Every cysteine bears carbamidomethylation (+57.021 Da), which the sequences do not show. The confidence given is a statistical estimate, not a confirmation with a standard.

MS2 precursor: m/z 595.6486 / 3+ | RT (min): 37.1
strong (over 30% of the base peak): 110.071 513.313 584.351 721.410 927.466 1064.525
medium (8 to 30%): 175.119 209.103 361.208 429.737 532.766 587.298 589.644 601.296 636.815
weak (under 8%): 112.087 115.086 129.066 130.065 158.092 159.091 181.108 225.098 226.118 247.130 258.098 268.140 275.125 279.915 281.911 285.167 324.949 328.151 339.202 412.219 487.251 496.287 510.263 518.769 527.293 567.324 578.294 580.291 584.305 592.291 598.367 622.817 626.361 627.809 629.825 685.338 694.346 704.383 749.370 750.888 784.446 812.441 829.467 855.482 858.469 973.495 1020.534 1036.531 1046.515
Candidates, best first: {"AGRIEVWDHHAPQLR": "confident"}
Formula: C79H121N27O21 | Precursor error: +0.5 ppm | Stretches of unproven order: A1-G2
Ions assigned:
110.071 Imm-H
112.087 Imm-R-NH3
129.066 b2
158.092 y1-NH3
159.091 Imm-W
175.119 y1
181.108 HA-CO internal
209.103 HA internal
226.118 PQ internal
247.130 HH-CO internal
268.140 b3-NH3
275.125 HH internal
285.167 b3
339.202 PQL internal
361.208 y6++
429.737 y7++
487.251 y8++
496.287 y4-NH3
510.263 b5-NH3
513.313 y4
527.293 b5
532.766 b9++
567.324 y5-NH3
580.291 y9++
584.351 y5
589.644 precursor-H2O+++
592.291 b10-H2O++
598.367 a6
601.296 b10++
626.361 b6
627.809 b11-H2O++
629.825 y10++
636.815 b11++
685.338 b12++
694.346 y11++
704.383 y6-NH3
721.410 y6
749.370 b13++
750.888 y12++
784.446 a7
812.441 b7
858.469 y7
927.466 b8
973.495 y8
1036.531 a9
1046.515 b9-H2O
1064.525 b9

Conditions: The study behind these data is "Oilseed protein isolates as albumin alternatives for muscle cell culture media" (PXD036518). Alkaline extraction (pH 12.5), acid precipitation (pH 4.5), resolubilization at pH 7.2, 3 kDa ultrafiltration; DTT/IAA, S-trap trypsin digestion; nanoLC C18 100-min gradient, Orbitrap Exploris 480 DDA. Sample conditions: organism: Brassica napus; material: rapeseed protein isolate; extract: alkaline extraction, acid precipitation, soluble at pH 7.2, ultrafiltration 3 kDa. Protease for the digest: trypsin. Instrument used: Orbitrap Exploris 480. Fragmentation used: HCD.